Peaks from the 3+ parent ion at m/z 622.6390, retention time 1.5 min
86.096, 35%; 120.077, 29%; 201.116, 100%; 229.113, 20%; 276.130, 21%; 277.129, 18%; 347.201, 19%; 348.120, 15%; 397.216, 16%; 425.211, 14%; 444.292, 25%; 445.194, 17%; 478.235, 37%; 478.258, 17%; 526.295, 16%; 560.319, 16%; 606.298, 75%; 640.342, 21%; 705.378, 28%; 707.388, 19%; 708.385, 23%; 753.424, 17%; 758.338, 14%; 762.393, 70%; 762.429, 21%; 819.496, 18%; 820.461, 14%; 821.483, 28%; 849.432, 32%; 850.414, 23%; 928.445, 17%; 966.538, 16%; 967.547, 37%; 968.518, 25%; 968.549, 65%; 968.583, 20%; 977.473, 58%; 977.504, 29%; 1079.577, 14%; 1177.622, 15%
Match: DIDTMLSLGASGVQMATR
Conf.: 0.99
Close rivals: none close
Modified residues: none; Calculated mass: 1864.9023 Da; Backbone bonds with an ion: 9 of 17; Precursor neutral mass: 1864.895 Da; Residues the ladder does not order: D1-T4, M5-L6, S7-L8, G9-A10, A16-R18
Ion assignments: y5 606.298, y7 762.393, y10 977.473, y4 478.235, imm. L/I 86.096, y8 849.432, y6 705.378, y3 347.201, b9-18 928.445, b4 445.194, y12 1177.622, DTM internal 348.120, b7-18 758.338, y8^2 425.211

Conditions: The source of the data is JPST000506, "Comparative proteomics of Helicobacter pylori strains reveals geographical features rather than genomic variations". Protease used: trypsin.